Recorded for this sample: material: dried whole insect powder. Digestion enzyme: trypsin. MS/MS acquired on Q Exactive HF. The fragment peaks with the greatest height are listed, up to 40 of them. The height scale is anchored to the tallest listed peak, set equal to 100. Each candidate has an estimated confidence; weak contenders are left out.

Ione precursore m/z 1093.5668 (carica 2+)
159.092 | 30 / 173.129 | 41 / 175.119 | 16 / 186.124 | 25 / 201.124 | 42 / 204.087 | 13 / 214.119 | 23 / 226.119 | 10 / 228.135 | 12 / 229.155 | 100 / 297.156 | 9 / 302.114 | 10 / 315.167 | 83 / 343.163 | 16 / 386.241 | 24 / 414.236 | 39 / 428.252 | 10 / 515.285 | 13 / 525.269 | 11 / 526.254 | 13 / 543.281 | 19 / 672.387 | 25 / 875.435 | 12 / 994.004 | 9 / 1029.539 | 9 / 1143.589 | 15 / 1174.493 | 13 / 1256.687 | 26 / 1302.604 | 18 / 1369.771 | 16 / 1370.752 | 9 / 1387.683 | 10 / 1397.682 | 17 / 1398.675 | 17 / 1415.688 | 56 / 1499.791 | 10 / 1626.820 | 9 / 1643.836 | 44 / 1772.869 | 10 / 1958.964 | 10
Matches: {"TVWDWEILNDNKPIWTR": "90%"}
Mods: none | Molecular formula: C102H148N26O28 | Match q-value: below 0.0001
Fragment matches:
* 201.12 = b2
* 173.13 = a2
* 159.09 = immonium W
* 1256.69 = y10
* 672.39 = y5
* 1369.77 = y11
* 343.16 = internal LND
* 175.12 = y1
* 1143.59 = y9
* 515.29 = y8^2
* 1029.54 = y8